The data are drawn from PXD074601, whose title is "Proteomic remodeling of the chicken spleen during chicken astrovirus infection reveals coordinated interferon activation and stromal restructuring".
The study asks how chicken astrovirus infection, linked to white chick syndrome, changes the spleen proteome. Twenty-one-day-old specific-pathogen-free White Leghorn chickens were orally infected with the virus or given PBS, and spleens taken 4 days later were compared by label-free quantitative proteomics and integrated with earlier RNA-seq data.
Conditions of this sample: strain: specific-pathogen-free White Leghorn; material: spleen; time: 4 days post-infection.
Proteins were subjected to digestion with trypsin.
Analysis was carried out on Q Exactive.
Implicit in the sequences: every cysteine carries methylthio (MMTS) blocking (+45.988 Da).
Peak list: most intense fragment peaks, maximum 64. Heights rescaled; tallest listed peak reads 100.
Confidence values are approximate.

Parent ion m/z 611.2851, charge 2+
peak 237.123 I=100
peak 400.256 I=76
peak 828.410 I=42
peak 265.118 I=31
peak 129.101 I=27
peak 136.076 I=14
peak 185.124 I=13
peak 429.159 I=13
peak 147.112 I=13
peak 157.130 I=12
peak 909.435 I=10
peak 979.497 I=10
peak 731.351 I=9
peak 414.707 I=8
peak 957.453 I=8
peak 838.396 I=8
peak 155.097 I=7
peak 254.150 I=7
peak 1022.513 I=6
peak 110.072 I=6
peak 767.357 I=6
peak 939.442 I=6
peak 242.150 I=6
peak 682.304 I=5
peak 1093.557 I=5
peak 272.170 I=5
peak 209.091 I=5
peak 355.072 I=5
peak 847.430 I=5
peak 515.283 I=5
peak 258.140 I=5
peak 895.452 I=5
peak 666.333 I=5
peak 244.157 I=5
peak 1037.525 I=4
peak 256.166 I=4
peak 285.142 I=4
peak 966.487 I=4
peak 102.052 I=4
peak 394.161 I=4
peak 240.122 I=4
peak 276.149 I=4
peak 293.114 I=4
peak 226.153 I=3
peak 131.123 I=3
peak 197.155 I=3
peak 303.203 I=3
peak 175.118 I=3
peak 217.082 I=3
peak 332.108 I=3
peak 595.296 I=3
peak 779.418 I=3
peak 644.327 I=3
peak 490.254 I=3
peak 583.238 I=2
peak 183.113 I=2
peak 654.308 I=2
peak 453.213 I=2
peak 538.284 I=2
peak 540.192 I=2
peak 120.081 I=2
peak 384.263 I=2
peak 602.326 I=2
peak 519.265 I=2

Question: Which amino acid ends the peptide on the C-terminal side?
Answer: The residue is lysine (K).

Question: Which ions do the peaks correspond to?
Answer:
- y1-H2O, 129.101
- imm Y, 136.076
- y1, 147.112
- SE internal, 217.082
- a2, 237.123
- PGV internal, 254.150
- b2, 265.118
- YE internal, 293.114
- y3, 303.203
- SED internal, 332.108
- b3, 394.161
- y4, 400.256
- y8^2, 414.707
- PSED internal, 429.159
- y5, 515.283
- PSEDPG internal, 583.238
- y6, 644.327
- y7, 731.351
- y8, 828.410
- y9-H2O, 939.442
- y9, 957.453

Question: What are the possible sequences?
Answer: TYEPSEDPGVK (confidence 99%)